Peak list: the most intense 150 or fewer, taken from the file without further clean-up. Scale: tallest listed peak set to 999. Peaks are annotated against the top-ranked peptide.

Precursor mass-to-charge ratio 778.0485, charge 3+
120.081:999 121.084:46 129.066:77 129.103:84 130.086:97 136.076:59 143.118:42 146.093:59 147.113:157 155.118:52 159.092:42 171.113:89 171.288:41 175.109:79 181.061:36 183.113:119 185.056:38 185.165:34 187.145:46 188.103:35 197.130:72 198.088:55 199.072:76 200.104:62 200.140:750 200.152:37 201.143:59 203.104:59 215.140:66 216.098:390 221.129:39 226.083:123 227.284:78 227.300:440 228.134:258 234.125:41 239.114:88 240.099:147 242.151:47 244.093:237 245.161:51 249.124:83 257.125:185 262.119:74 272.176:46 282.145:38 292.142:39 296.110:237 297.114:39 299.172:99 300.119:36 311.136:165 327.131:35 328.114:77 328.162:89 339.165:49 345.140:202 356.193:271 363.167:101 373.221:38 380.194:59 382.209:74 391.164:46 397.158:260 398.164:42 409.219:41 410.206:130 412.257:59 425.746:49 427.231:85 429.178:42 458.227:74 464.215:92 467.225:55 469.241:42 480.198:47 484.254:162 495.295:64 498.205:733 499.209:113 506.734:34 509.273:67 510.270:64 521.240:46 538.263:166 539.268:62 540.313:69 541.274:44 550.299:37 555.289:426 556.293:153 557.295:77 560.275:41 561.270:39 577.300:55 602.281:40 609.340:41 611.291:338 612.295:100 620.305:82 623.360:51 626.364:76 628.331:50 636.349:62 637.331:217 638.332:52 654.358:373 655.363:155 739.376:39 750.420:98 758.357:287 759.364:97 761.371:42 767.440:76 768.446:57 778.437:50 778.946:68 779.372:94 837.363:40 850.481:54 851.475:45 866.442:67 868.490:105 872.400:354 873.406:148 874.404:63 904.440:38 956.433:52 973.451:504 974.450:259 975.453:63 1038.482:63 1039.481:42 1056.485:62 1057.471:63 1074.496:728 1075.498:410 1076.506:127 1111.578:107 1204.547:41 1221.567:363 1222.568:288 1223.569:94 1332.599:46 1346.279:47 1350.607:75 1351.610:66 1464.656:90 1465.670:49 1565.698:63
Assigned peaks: 120.08 -> F immonium, 200.14 -> a2+, 498.21 -> y4+, 1074.50 -> y9+, 973.45 -> y8+, 555.29 -> b5+, 1075.50 -> y9+ iso1, 216.10 -> int TN, 654.36 -> b6+, 1221.57 -> y10+, 872.40 -> y7+, 611.29 -> y5+, 1222.57 -> y10+ iso1, 758.36 -> y6+, 356.19 -> b3+, 397.16 -> y3+, 974.45 -> y8+ iso1, 228.13 -> b2+, 244.09 -> int NE, 296.11 -> y2+, 637.33 -> b6-NH3+, 345.14 -> int TNE, 257.13 -> int QQ, 538.26 -> b5-NH3+, 484.25 -> b4+, 147.11 -> y1+, 655.36 -> b6+ iso1, 556.29 -> b5+ iso1, 873.41 -> y7+ iso1, 1076.51 -> y9+ iso2, 226.08 -> int NE-H2O, 499.21 -> y4+ iso1, 1111.58 -> b10+, 868.49 -> b8+, 363.17 -> int TNF, 612.30 -> y5+ iso1, 299.17 -> int QAV, 750.42 -> b7-NH3+, 130.09 -> y1-NH3+, 759.36 -> y6+ iso1, 1223.57 -> y10+ iso2, 464.22 -> int FTTN, 1464.66 -> y12+, 328.16 -> int QQA, 171.11 -> int AV, 427.23 -> int QQAV, 129.10 -> y1-H2O+, 249.12 -> int FT, 175.11 -> int TT-CO, 557.30 -> b5+ iso2, 626.36 -> a6+, 767.44 -> b7+, 1350.61 -> y11+, 458.23 -> int LTNE, 262.12 -> int NF, 197.13 -> int LT-H2O, 1351.61 -> y11+ iso1, 215.14 -> int LT, 975.45 -> y8+ iso2, 1565.70 -> y13+, 1057.47 -> y9-NH3+, 874.40 -> y7+ iso2, 539.27 -> b5-NH3+ iso1, 200.10 -> int QA, 636.35 -> b6-H2O+, 1056.49 -> y9-H2O+, 201.14 -> a2+ iso1, 203.10 -> int TT, 412.26 -> int QAVL, 768.45 -> b7+ iso1, 198.09 -> int TN-H2O, 467.23 -> b4-NH3+, 850.48 -> b8-H2O+, 638.33 -> b6-NH3+ iso1, 1465.67 -> y12+ iso1, 339.17 -> b3-NH3+, 242.15 -> int LQ, 480.20 -> y4-H2O+, 391.16 -> int NEF, 1332.60 -> y11-H2O+, 187.15 -> int LT-CO, 121.08 -> F immonium iso1, 398.16 -> y3+ iso1, 143.12 -> int AV-CO, 234.13 -> int NF-CO, 1204.55 -> y10-NH3+, 602.28 -> y10-H2O++, 297.11 -> y2+ iso1, 221.13 -> int FT-CO, 188.10 -> int TN-CO, 327.13 -> int TNE-H2O
Assignment: NLQQAVLTNEFTTNFITTC[Methylthio]K
How sure: 0.99
Formula: C101H162N26O33S2
Calculated mass: 2331.1239 Da
Precursor mass error: -0.1 ppm
Matched intensity: 79%
Protein match: Probable disease resistance protein At5g45490 (At5g45490, Q9FHI7)
Position in protein: 5-24
Taxon: Arabidopsis thaliana
Precursor neutral mass: 2331.124 Da
Order not fixed by the main ion series: N1-L2

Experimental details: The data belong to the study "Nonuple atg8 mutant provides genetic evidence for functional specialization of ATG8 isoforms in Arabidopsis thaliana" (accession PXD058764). Source species: Arabidopsis thaliana. The sample: strain: Col-0; material: seedlings, 7-day-old; extract: streptavidin pull-down of biotinylated proteins, on-bead trypsin digest. Peptides were generated by digestion with trypsin. Data were collected with HCD fragmentation on Orbitrap Exploris 480.